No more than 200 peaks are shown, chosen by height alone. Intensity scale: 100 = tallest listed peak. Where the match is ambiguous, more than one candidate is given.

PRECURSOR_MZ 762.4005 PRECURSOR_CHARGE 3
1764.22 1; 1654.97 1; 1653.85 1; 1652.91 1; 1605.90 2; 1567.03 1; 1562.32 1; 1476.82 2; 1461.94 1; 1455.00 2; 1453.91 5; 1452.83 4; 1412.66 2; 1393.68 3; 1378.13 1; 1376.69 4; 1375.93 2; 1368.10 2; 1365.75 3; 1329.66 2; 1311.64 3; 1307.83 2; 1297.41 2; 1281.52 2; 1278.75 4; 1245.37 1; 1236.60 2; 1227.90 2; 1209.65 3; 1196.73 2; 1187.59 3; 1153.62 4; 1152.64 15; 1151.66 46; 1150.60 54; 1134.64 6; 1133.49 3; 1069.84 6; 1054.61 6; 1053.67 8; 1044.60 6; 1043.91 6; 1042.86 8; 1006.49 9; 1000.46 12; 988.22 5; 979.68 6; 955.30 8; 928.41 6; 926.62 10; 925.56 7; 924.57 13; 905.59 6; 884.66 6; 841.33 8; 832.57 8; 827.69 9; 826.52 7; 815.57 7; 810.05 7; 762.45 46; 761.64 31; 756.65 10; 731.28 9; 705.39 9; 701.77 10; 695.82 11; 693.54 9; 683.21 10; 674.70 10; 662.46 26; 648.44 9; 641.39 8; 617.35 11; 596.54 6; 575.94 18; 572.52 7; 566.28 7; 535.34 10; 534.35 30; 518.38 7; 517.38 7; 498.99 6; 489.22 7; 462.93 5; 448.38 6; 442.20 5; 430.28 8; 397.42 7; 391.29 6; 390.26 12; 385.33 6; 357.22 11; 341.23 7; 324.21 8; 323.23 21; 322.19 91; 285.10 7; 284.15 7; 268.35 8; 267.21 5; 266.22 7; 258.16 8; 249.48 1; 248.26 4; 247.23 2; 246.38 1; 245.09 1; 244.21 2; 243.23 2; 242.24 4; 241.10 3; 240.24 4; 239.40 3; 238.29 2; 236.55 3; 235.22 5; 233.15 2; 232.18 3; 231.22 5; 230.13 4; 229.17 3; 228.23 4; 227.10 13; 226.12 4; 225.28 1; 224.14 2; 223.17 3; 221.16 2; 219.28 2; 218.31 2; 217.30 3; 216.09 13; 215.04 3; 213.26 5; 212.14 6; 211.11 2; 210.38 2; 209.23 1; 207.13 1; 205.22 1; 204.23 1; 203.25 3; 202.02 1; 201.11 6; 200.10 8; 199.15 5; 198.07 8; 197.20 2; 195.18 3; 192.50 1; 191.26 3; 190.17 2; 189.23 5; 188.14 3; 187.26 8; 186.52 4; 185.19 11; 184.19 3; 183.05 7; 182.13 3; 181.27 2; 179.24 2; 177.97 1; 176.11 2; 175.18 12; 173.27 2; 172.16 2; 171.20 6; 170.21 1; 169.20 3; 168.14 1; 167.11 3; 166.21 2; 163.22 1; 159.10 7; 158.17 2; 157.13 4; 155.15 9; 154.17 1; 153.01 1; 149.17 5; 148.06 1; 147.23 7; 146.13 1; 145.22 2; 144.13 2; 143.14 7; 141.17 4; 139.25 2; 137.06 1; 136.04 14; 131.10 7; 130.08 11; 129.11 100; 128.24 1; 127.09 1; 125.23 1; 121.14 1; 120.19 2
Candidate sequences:
1. KATETTSLSSKPEYVKPDFR via the M+1 peak	99%
PTMs: none | Elemental formula: C101H162N26O34 | Theoretical neutral mass: 2283.1747 Da | Source protein: Centrosomal protein of 192 kDa (CEP192, Q8TEP8) | Species: Homo sapiens | Neutral mass: 2284.180 Da (M+1 peak) | Stretches of unproven order: K1-A2, T3-E4, S7-L8, Y14-V15, P17-D18
Assignments:
mz,ion
175.18,y1
322.19,y2
534.35,y4
662.46,y5
924.57,y7
1053.67,y8
1150.60,y9
575.94,y9^2
1278.75,y10
1365.75,y11
683.21,y11^2
1452.83,y12
1652.91,y14
1042.86,y18^2
695.82,y18^3
200.10,b2
430.28,b4
832.57,b8
1006.49,b10
1134.64,b11
157.13,y1-18
120.19,imm F
136.04,imm Y
535.34,y4 iso1
925.56,y7 iso1
1054.61,y8 iso1
1151.66,y9 iso1
1653.85,y14 iso1

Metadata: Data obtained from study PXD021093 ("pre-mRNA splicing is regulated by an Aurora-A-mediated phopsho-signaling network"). organism=Homo sapiens. Affinity purification–mass spectrometry was used to find proteins associated with the Aurora-A kinase in mitotically arrested human osteosarcoma cells. GFP-Aurora-A pull-downs from stably expressing U2OS cells were compared with anti-GFP pull-downs from wild-type U2OS cells as a control for non-specific binding, in biological triplicates injected in two fractions. The sample: strain: U2OS; material: whole cell extract; treatment: paclitaxel (mitotic arrest); dose: 1 µg/ml; time: 18 h; extract: anti-GFP affinity purification, on-bead digest. The protease here was trypsin. Analysis was carried out on Orbitrap Fusion. Low-resolution MS/MS; allow 0.5 m/z on fragment masses.